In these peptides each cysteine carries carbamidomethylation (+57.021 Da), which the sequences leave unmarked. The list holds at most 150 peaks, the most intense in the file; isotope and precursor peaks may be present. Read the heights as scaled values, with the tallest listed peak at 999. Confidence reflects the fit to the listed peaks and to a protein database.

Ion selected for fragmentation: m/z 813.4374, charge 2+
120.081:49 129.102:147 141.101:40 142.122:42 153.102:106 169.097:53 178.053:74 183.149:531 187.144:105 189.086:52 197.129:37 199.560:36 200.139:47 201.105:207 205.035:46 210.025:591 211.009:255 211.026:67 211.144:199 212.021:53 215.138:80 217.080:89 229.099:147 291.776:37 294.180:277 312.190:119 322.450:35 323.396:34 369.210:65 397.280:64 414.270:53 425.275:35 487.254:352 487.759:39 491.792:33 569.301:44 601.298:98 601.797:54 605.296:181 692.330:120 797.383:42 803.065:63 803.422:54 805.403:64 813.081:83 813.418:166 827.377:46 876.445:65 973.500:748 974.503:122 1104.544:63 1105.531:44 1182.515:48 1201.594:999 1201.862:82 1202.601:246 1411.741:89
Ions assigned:
129.102	y1-18
141.101	internal-PA-28
169.097	internal-PA
183.149	internal-PI-28
187.144	a2
197.129	b2-18
201.105	internal-PM-28
211.144	internal-PI
215.138	b2
229.099	internal-PM
294.180	b3-18
312.190	b3
369.210	internal-PALS
397.280	a4
425.275	b4
487.254	y9(2+)
487.759	y9(2+) M+1
601.298	y11(2+)
601.797	y11(2+) M+1
605.296	y5
692.330	y6
805.403	y7
876.445	y8
973.500	y9
974.503	y9 M+1
1104.544	y10
1201.594	y11
1202.601	y11 M+1
1411.741	y13
Candidates: {"ITPIPMPALSPTMEK": "99%"}
Theoretical neutral mass: 1624.8568 Da; Precursor error: +2.1 ppm; Cleavages seen: 9 of 14; Peptide ends: one end was not made by the enzyme

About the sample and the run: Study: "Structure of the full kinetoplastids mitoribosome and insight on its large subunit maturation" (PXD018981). Organisms in this study: Leishmania tarentolae and Trypanosoma cruzi cruzi. Digestion enzyme: trypsin. The spectra were recorded on Q Exactive.